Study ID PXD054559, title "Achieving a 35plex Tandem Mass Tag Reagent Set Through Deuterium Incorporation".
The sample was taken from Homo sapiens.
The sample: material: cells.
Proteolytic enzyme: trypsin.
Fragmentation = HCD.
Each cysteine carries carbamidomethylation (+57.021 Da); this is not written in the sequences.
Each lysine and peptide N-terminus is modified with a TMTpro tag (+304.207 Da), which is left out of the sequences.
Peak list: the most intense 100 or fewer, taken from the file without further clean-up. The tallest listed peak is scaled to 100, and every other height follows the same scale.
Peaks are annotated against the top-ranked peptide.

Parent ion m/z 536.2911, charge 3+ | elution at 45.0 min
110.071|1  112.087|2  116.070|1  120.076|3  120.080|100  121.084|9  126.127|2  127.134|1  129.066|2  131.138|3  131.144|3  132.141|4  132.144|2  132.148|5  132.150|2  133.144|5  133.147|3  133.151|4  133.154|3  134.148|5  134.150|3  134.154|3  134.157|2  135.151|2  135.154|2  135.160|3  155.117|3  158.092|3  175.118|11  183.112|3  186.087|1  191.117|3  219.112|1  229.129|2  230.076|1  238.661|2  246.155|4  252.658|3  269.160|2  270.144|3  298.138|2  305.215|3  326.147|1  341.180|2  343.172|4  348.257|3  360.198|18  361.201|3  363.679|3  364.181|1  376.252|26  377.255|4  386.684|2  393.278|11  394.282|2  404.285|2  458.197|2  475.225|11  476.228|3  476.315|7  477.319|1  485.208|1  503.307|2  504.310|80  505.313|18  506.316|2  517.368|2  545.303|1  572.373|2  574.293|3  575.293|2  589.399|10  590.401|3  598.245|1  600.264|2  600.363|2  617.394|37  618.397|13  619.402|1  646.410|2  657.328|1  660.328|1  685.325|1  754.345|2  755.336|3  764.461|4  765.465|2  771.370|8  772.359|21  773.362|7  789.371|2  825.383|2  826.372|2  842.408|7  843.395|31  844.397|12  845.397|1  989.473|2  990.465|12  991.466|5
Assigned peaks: imm R-NH3 at 112.087 | imm F at 120.080 | imm F isotope at 121.084 | tag reporter at 126.127 | tag reporter at 127.134 | tag reporter at 131.138 | tag reporter at 131.144 | tag reporter at 132.141 | tag reporter at 132.144 | tag reporter at 132.148 | tag reporter at 132.150 | tag reporter at 133.144 | tag reporter at 133.147 | tag reporter at 133.151 | tag reporter at 133.154 | tag reporter at 134.148 | tag reporter at 134.150 | tag reporter at 134.154 | tag reporter at 134.157 | tag reporter at 135.151 | tag reporter at 135.154 | tag reporter at 135.160 | y1-NH3 at 158.092 | y1 at 175.118 | NA internal at 186.087 | FA-CO internal at 191.117 | FA internal at 219.112 | y2-NH3 at 229.129 | DN internal at 230.076 | y2 at 246.155 | N(-nh3)TV internal at 298.138 | intact tag at 305.215 | y3-NH3 at 343.172 | a1 at 348.257 | y3 at 360.198 | y3 isotope at 361.201 | b1 at 376.252 | b1 isotope at 377.255 | y7^2+ at 386.684 | y4-NH3 at 458.197 | y4 at 475.225 | y4 isotope at 476.228 | a2 at 476.315 | a2 isotope at 477.319 | b2 at 504.310 | b2 isotope at 505.313 | b2 2nd isotope at 506.316 | y5 at 574.293 | y5 isotope at 575.293 | a3 at 589.399 | a3 isotope at 590.401 | b3-NH3 at 600.363 | b3 at 617.394 | b3 isotope at 618.397 | b3 2nd isotope at 619.402 | y6-H2O at 657.328 | y7-H2O at 754.345 | y7-NH3 at 755.336 | b4 at 764.461 | b4 isotope at 765.465 | y7 at 772.359 | y7 isotope at 773.362 | y8-H2O at 825.383 | y8-NH3 at 826.372 | y8 at 843.395 | y8 isotope at 844.397 | y8 2nd isotope at 845.397 | y9 at 990.465 | y9 isotope at 991.466
Potential peptides: {"AQIFAN(-nh3)TVDNAR": "75%"}
Measured neutral mass: 1605.851 Da